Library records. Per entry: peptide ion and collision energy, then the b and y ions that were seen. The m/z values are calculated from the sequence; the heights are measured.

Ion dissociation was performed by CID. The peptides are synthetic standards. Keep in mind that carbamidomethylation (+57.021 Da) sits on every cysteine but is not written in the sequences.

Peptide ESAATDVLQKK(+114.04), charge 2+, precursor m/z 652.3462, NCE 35
1174.643 30 (y10)
1087.611 20 (y9)
1043.537 110 (b10)
1016.573 120 (y8)
945.536 440 (y7)
915.442 140 (b9)
844.489 340 (y6)
787.383 110 (b8)
729.462 210 (y5)
674.299 70 (b7)
630.393 999 (y4)
587.825 170 (y10^2)
575.231 80 (b6)
544.309 210 (y9^2)
522.272 70 (b10^2)
517.309 410 (y3)
508.790 80 (y8^2)
473.272 110 (y7^2)
460.204 70 (b5)
422.748 20 (y6^2)
389.251 430 (y2)
365.235 20 (y5^2)
359.156 60 (b4)
288.119 70 (b3)
261.156 190 (y1)
217.082 20 (b2)

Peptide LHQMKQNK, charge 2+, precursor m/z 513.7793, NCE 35
880.446 212 (b7)
776.408 999 (y6)
766.403 151 (b6)
648.350 363 (y5)
638.344 61 (b5)
457.237 969 (y7^2)
440.727 182 (b7^2)
389.214 121 (y3)
388.708 61 (y6^2)
383.705 121 (b6^2)
379.209 394 (b3)
261.156 182 (y2)
251.150 999 (b2)
147.113 30 (y1)

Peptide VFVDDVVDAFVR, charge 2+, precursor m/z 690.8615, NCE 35
1206.604 80 (b11)
1134.579 799 (y10)
1107.536 280 (b10)
1035.510 400 (y9)
960.467 80 (b9)
920.484 240 (y8)
889.430 120 (b8)
805.457 759 (y7)
774.403 280 (b7)
706.388 999 (y6)
675.335 599 (b6)
641.327 519 (y11^2)
607.320 480 (y5)
576.266 999 (b5)
567.793 240 (y10^2)
492.293 240 (y4)
461.239 240 (b4)
421.256 240 (y3)
346.213 120 (b3)
274.187 320 (y2)
247.144 280 (b2)